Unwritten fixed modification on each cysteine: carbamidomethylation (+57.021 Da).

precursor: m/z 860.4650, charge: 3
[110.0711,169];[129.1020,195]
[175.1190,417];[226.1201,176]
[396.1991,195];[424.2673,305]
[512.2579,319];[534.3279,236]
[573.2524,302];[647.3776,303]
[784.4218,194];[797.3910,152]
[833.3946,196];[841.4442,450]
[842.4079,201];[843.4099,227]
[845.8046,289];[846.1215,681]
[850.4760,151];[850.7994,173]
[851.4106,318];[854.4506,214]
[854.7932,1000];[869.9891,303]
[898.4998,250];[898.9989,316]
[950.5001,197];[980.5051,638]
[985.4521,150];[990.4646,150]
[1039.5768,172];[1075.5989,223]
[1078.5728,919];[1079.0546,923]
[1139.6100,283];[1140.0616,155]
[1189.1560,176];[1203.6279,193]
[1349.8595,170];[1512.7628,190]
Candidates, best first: {"LGPRPVPPPRPESTGTVGPGQAQQR": 0.90}
PTMs: none
Cleavages seen: 8 of 24
Measured neutral mass: 2578.373 Da
Residues the ladder does not order: L1-R4, P5-V6, P7-R10, P11-E12, S13-V17, P19-Q21, A22-Q24
Ions assigned:
854.79  p-NH3 3+
1078.57  y(21) 2+
980.51  y(19) 2+
841.44  y(8)
175.12  y(1)
899.00  b(18) 2+ isotope
424.27  b(4)
647.38  b(12) 2+
869.99  b(17) 2+
573.25  PESTGT internal
898.50  b(18) 2+
534.33  b(10) 2+
854.45  p-H2O 3+
784.42  y(7)
1512.76  y(15)
1039.58  b(21) 2+

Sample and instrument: The spectra were recorded with HCD fragmentation. Source: synthetic peptides.